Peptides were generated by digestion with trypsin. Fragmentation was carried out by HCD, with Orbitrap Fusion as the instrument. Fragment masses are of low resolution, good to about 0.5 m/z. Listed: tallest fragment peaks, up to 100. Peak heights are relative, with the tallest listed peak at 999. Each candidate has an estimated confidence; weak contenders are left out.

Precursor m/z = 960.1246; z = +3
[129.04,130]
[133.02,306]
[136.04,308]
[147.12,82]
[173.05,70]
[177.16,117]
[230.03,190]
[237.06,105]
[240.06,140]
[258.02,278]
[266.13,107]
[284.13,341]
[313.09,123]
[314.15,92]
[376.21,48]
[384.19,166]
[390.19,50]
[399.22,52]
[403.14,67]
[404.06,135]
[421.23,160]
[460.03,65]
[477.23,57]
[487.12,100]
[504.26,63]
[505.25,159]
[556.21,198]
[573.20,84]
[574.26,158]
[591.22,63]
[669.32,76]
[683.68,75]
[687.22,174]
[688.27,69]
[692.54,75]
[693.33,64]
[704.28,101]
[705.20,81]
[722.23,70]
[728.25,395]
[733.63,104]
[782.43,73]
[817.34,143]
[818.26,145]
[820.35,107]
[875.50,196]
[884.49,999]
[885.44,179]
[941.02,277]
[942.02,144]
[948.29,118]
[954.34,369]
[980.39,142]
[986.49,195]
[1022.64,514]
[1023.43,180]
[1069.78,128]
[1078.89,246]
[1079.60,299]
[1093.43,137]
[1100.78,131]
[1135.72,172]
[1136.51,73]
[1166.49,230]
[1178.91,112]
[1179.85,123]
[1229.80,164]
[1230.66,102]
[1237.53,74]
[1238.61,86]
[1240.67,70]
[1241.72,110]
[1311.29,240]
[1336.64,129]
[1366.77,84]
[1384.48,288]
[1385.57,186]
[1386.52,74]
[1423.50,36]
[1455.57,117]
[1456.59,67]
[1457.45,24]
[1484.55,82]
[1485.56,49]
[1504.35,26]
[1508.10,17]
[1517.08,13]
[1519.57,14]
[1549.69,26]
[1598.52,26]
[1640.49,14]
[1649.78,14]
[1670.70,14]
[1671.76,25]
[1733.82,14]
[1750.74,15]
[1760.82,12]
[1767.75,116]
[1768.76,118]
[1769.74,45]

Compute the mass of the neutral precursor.
2877.352 Da = 3 × (m/z − 1.00728).

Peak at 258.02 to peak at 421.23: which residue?
The observed gap, 163.21, agrees with the residue mass of tyrosine (Y), 163.06.

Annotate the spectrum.
y(1)+ +K (147.12), y(2)+ +H (284.13), y(3)+ +D (399.22), y(5)+ +NR (669.32), y(7)+ +MW (986.49), y(10)+ +PWD (1384.48), y(11)+ +A (1455.57), y(11)++ (728.25), y(13)+ +SQ (1670.70), y(14)+ +P (1767.75), y(14)++ (884.49), y(15)++ +I (941.02), y(16)++ +Y (1022.64), y(17)++ +L (1078.89), y(18)++ +L (1135.72), y(19)++ +S (1178.91), y(20)++ +T (1229.80), y(20)+++ (820.35), y(21)++ +Y (1311.29), b(2)+ +QE (258.02), b(3)+ +Y (421.23), b(6)+ +TSL (722.23), b(12)+ (1423.50), b(20)++ (1240.67), y(1)-H2O+ (129.04), y(2)-H2O+ (266.13), y(14)-H2O++ (875.50), b(2)-H2O+ (240.06), b(3)-H2O+ (403.14), b(3)-NH3+ (404.06), b(4)-H2O+ (504.26), b(5)-H2O+ (591.22), b(6)-H2O+ (704.28), b(7)-H2O+ (817.34), b(7)-NH3+ (818.26), b(8)-H2O+ (980.39), b(9)-H2O+ (1093.43), a(2)+ (230.03), b(22)++ or y(22)-H2O++ (1366.77), precursor-H2O+++ (954.34), imm(Y) (136.04), y(10)+ isotope (1385.57), y(11)+ isotope (1456.59), y(14)+ isotope (1768.76)

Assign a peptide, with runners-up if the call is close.
- QEYTSLLYIPSQAPWDMWNRDHK | near certain

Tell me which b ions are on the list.
b2, b3, b6, b12 and b20.